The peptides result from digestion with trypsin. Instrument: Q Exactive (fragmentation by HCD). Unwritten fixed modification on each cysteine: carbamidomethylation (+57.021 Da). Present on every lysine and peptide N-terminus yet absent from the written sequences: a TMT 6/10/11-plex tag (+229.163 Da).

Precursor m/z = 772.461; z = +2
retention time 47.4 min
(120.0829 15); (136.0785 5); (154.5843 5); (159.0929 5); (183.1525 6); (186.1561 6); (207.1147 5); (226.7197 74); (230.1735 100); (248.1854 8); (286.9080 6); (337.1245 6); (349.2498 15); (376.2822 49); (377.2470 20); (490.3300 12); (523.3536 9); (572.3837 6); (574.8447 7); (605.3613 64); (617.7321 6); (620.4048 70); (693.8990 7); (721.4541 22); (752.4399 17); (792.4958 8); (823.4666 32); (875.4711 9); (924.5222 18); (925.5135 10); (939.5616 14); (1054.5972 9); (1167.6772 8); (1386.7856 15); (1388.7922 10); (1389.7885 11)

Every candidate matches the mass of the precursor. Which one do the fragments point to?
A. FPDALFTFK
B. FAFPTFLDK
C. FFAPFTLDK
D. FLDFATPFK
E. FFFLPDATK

Chosen: D (FLDFATPFK).

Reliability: 0.99
Fragment annotation: y1+ (376.2822), y2+ (523.3536), y3+ (620.4048), y4+ (721.4541), y5+ (792.4958), y6+ (939.5616), y7+ (1054.5972), y8+ (1167.6772), b1+ (377.2470), b2+ (490.3300), b3+ (605.3613), b4+ (752.4399), b5+ (823.4666), b6+ (924.5222), a1+ (349.2498), immonium F (120.0829), cleaved tag (230.1735), b6+ isotope (925.5135)